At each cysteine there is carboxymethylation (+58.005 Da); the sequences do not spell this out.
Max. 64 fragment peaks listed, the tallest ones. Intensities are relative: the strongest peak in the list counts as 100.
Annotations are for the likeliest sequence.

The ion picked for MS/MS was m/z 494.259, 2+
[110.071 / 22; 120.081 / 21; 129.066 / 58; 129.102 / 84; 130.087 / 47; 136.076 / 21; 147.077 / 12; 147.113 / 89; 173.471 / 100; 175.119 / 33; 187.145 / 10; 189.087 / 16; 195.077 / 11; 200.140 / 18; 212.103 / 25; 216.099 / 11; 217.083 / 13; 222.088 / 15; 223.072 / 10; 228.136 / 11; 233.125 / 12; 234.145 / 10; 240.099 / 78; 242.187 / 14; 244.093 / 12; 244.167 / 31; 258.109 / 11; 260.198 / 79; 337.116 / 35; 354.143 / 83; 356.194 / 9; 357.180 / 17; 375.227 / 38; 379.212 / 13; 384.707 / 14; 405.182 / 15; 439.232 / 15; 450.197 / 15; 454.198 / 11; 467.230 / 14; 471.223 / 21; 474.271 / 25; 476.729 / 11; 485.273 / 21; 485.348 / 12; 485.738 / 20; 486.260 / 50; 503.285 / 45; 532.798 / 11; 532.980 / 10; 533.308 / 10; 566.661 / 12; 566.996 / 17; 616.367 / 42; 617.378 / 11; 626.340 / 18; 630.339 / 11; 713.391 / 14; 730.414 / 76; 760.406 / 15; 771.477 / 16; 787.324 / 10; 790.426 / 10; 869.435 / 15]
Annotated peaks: y(1) 147.113, y(2) 260.198, y(3) 375.227, y(4) 503.285, y(5) 616.367, y(6) 730.414, b(2) 258.109, y(1)-H2O 129.102, y(1)-NH3 130.087, y(2)-H2O 242.187, y(4)-H2O 485.273, y(4)-NH3 486.260, y(6)-NH3 713.391, b(2)-H2O 240.099, b(3)-H2O 354.143, b(4)-H2O 467.230, NL-CO internal 200.140, QD-CO internal 216.099, NL internal 228.136, QD internal 244.093, QNL internal 356.194, LQD internal 357.180, NLQD internal 471.223
Likeliest peptide: EQNLQDIK
ID confidence: 0.99
Other contenders: none found
Formula: C41H70N12O16 | Matched intensity: 53% | Cleavages seen: 6 of 7 | Taxon: Homo sapiens | Neutral mass: 986.503 Da | Order taken from the database: E1-Q2

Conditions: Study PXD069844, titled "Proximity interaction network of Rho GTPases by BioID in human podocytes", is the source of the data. Taxon: Homo sapiens. Conditions of this sample: material: immortalized podocytes, streptavidin pulldown; treatment: BioID bait Rac1; genotype: wild type. Enzymatic digestion was performed using trypsin. Spectra were acquired on Orbitrap Fusion.